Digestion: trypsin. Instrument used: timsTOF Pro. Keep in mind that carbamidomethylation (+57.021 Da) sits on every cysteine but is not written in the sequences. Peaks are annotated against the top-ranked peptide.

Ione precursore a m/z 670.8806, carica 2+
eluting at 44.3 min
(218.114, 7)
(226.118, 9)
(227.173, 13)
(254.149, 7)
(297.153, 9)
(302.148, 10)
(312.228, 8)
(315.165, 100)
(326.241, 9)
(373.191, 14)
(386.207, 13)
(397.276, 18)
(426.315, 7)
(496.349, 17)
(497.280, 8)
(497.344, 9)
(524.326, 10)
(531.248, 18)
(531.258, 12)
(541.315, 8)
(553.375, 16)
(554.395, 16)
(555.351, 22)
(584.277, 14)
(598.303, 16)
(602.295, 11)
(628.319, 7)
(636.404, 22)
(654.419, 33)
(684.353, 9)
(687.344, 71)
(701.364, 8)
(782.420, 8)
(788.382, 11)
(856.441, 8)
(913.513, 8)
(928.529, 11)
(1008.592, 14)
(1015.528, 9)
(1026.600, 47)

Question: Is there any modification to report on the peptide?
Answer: Negative.

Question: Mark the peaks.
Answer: 218.114 is y3, 315.165 is y4, 386.207 is y5, 687.344 is y8, 788.382 is y9, 1015.528 is y12, 227.173 is b2, 326.241 is b3, 496.349 is b5, 553.375 is b6, 654.419 is b7, 1026.600 is b11, 297.153 is y4-H2O, 636.404 is b7-H2O, 1008.592 is b11-H2O, 226.118 is GAP internal, 302.148 is PFG internal, 312.228 is LVV internal

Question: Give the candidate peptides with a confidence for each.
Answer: LLVVAGTPFGAPGAA
Confidence: 99%
Other candidates: none

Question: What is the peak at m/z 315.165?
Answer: m/z 315.165 represents y4, namely the last 4 residues (PGAA), charge 1+.

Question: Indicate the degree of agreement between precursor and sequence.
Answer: From the calculated m/z, 670.8823, an error of -2.5 ppm follows.